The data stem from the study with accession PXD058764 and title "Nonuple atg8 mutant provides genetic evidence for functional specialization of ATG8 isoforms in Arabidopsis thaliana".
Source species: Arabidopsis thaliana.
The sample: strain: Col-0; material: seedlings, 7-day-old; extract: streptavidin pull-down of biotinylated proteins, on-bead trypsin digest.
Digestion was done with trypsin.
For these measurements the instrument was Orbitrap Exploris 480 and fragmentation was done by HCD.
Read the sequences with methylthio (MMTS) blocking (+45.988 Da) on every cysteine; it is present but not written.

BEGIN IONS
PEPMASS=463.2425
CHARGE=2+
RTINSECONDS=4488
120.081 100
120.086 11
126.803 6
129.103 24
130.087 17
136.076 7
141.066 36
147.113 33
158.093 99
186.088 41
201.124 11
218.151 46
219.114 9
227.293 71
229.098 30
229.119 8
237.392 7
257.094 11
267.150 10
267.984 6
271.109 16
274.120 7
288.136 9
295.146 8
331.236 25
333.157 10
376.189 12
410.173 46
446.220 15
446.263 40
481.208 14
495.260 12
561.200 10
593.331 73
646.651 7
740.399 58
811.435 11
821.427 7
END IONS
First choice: NAFFDIAK
P(correct): 0.99
Modified residues: none
Precursor error: -0.1 ppm
Cleavages seen: 7 of 7
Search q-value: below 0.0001
Measured neutral mass: 924.470 Da
Residues whose order the peaks leave open: none
Fragment annotation: 120.081 Imm-F; 158.093 a2; 593.331 y5; 740.399 y6; 410.173 internal FFD; 218.151 y2; 186.088 b2; 446.263 y4; 147.113 y1; 331.236 y3; 129.103 y1-H2O; 130.087 y1-NH3; 481.208 internal AFFD; 376.189 internal FDI; 201.124 y2-NH3; 811.435 y7; 333.157 b3; 267.150 internal FF-CO; 219.114 internal AF; 229.119 internal DI; 295.146 internal FF